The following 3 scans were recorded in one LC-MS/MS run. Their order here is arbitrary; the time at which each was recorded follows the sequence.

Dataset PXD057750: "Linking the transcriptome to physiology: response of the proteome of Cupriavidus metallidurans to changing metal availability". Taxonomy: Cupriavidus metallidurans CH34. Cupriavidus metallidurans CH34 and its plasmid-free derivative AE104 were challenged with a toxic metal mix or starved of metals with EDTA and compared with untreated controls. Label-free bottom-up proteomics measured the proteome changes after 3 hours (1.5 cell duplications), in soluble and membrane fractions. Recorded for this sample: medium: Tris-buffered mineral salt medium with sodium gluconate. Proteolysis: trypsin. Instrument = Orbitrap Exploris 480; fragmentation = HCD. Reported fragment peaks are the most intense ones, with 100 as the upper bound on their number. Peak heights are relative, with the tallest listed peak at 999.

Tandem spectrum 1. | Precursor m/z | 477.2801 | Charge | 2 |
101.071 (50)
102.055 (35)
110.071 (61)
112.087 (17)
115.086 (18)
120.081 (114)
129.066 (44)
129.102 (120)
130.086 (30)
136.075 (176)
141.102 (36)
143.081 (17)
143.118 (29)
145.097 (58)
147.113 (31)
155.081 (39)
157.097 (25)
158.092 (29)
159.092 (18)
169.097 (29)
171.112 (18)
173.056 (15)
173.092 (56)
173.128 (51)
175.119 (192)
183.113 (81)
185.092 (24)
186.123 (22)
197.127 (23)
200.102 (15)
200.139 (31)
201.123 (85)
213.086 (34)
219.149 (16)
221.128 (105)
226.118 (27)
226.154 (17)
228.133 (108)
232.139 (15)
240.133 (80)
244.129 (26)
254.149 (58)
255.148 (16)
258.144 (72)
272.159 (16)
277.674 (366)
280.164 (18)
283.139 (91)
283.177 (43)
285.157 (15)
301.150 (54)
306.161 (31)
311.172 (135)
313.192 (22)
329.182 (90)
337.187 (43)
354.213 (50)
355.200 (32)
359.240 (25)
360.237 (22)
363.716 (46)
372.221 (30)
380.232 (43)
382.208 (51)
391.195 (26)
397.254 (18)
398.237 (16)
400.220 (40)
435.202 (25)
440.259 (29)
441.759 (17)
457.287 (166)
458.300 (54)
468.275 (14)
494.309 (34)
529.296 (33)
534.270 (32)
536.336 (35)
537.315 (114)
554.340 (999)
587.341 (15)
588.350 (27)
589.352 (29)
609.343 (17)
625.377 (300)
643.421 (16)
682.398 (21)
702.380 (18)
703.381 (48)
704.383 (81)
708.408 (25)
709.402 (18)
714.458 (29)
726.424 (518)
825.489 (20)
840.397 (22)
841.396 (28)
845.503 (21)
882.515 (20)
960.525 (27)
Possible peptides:
#1 AGVTAPPGKR | 0.99
Annotation:
- 175.119: y1
- 360.237: y3
- 457.287: y4
- 554.340: y5
- 277.674: y5 2+
- 625.377: y6
- 313.192: y6 2+
- 726.424: y7
- 363.716: y7 2+
- 825.489: y8
- 882.515: y9
- 441.759: y9 2+
- 129.066: b2
- 228.133: b3
- 329.182: b4
- 400.220: b5
- 158.092: y1-NH3
- 440.259: y4-NH3
- 537.315: y5-NH3
- 708.408: y7-H2O
- 709.402: y7-NH3
- 355.200: y7-NH3 2+
- 311.172: b4-H2O
- 382.208: b5-H2O
- 101.071: a2
- 200.139: a3
- 372.221: a5
- 468.275: precursor-H2O 2+
- 129.102: internal-GV-CO
- 141.102: internal-AP-CO
- 145.097: internal-TA-CO
- 155.081: internal-PG
- 157.097: internal-GV
- 169.097: internal-AP
- 173.092: internal-TA
- 173.128: internal-VT-CO
- 183.113: internal-VT-H2O
- 186.123: internal-GK
- 201.123: internal-VT
- 240.133: internal-GVT-H2O
- 254.149: internal-VTA-H2O
- 258.144: internal-GVT
- 272.159: internal-VTA
- 283.177: internal-PGK
- 112.087: immonium R-NH3
Eluted at 66.3 min

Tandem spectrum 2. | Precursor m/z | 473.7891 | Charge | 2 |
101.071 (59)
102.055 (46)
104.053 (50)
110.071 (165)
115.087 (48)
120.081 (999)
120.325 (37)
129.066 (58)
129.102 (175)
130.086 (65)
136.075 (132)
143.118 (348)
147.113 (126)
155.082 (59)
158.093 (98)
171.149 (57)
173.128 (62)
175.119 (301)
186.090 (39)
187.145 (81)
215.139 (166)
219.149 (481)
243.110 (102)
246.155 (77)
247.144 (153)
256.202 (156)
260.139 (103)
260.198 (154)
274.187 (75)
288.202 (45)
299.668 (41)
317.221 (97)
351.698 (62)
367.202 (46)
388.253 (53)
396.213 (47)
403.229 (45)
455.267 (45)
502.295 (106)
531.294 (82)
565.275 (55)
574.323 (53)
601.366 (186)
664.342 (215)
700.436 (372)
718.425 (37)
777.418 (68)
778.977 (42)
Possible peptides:
#1 FVVVNAGLK | 0.99
Annotation:
- 147.113: y1
- 260.198: y2
- 317.221: y3
- 388.253: y4
- 502.295: y5
- 601.366: y6
- 700.436: y7
- 247.144: b2
- 129.102: y1-H2O
- 130.086: y1-NH3
- 219.149: a2
- 101.071: internal-AG-CO
- 129.066: internal-AG
- 243.110: internal-NAG
- 120.081: immonium F
Eluted at 64.0 min

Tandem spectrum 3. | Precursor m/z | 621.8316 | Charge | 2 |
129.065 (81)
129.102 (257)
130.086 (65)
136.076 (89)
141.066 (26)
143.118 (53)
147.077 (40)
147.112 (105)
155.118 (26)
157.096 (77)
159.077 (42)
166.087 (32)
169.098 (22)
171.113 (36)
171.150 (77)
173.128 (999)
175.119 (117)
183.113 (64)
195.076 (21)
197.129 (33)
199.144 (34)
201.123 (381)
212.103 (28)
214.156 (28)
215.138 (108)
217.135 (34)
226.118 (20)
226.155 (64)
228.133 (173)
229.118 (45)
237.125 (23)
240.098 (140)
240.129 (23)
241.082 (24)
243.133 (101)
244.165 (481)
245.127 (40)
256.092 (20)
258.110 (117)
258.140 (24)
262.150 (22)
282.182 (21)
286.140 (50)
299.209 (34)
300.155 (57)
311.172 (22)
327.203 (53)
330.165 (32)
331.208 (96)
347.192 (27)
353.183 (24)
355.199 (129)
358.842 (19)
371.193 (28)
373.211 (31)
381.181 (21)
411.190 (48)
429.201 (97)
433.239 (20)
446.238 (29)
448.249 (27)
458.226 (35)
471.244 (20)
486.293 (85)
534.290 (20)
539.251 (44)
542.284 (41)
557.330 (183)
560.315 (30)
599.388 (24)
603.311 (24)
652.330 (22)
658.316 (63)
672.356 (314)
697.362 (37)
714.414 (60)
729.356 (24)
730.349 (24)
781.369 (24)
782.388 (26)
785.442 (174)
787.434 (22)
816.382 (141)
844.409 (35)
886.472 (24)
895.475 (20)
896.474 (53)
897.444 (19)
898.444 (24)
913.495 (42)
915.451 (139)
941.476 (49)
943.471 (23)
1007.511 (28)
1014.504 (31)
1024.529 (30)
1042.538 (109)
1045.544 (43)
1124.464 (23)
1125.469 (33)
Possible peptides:
#1 TVEQIN[Deamidated]ALEPK | 0.99
Annotation:
- 147.112: y1
- 244.165: y2
- 373.211: y3
- 486.293: y4
- 557.330: y5
- 672.356: y6
- 785.442: y7
- 913.495: y8
- 1042.538: y9
- 201.123: b2
- 330.165: b3
- 458.226: b4
- 129.102: y1-H2O
- 130.086: y1-NH3
- 226.155: y2-H2O
- 355.199: y3-H2O
- 895.475: y8-H2O
- 896.474: y8-NH3
- 448.249: y8-H2O 2+
- 1024.529: y9-H2O
- 183.113: b2-H2O
- 173.128: a2
- 215.138: internal-LE-CO
- 229.118: internal-VE
- 240.098: internal-EQ-H2O
- 243.133: internal-LE
- 258.110: internal-EQ
- 300.155: internal-IN[Deamidated]A
- 353.183: internal-EQI-H2O
- 371.193: internal-EQI
- 429.201: internal-N[Deamidated]ALE
Eluted at 47.8 min